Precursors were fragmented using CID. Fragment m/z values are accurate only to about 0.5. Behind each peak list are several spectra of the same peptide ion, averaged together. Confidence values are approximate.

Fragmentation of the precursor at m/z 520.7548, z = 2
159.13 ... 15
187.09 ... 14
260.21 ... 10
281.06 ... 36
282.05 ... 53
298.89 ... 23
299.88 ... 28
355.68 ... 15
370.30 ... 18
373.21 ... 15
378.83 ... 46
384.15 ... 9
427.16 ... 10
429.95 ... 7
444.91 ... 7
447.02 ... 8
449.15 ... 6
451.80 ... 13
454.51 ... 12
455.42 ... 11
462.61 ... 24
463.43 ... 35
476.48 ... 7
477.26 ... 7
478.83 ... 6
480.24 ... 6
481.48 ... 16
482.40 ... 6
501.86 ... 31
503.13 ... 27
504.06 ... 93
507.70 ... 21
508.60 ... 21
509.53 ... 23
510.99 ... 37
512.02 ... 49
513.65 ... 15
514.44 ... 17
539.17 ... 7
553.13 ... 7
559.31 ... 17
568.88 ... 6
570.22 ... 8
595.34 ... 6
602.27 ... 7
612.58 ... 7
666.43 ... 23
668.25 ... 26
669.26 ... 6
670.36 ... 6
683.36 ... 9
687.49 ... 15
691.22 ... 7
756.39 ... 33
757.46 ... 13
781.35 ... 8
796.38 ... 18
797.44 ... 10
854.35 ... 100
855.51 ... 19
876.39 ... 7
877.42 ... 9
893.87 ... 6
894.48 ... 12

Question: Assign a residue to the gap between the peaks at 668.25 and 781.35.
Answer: Peak-to-peak difference 113.10; matches leucine or isoleucine (L/I), residue mass 113.08.

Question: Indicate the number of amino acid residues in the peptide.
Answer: Peptide length = 9 residues.

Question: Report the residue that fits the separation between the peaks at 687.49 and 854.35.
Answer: Gap 166.86: serine (S) with phosphorylation, residue mass 167.00.

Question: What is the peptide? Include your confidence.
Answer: SVS[Phospho]QADLIK, probability 99%

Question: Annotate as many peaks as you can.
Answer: 159.13 a2 | 187.09 b2 | 260.21 y2 | 373.21 y3 | 378.83 y7-H3PO4(2+) | 384.15 b4-H3PO4 | 512.02 prec-H2O(2+) | 553.13 b5 | 559.31 y5 | 570.22 b6-H3PO4 | 668.25 b6 | 670.36 y6-NH3 | 683.36 b7-H3PO4 | 687.49 y6 | 756.39 y7-H3PO4 | 757.46 y7-H3PO4+i | 781.35 b7 | 796.38 b8-H3PO4 | 797.44 b8-H3PO4+i | 854.35 y7 | 876.39 b8-H2O | 877.42 b8-NH3 | 894.48 b8

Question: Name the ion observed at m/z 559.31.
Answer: For m/z 559.31, the assignment is y5: the last 5 residues (ADLIK), charge 1+.

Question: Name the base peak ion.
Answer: Ion: y7. m/z: 854.35. Corresponds to the last 7 residues (SQADLIK), charge 1+.

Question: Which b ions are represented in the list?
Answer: b2, b5, b6, b7 and b8.